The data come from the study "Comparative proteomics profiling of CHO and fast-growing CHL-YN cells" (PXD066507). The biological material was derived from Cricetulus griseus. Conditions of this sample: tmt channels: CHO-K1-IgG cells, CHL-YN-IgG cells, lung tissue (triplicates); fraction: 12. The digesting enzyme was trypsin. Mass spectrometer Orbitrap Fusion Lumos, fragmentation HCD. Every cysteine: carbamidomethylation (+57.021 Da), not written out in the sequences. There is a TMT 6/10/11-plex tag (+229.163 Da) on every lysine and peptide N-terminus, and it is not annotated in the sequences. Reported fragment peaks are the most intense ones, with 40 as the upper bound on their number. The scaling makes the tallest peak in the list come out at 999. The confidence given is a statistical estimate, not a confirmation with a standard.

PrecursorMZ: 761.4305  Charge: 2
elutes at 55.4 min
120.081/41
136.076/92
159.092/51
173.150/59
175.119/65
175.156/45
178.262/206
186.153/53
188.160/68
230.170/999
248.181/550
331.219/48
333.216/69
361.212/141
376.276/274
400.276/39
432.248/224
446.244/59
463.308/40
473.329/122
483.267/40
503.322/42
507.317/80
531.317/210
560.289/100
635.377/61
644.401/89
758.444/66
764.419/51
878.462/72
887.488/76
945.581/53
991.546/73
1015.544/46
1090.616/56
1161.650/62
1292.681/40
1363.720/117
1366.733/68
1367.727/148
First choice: MAVLNEQMK, 99%
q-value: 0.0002
Protein: Nuclear autoantigenic sperm protein (Nasp, A0A8C2QDE0)
Location: 600-608
Neutral mass: 1520.846 Da
Assigned peaks: y1+ 376.28, y2+ 507.32, y3+ 635.38, y4+ 764.42, y5+ 878.46, y6+ 991.55, y7+ 1090.62, y8+ 1161.65, b1+ 361.21, b2+ 432.25, b3+ 531.32, b4+ 644.40, b5+ 758.44, b6+ 887.49, b7+ 1015.54, a1+ 333.22, a3+ 503.32, intact tag 230.17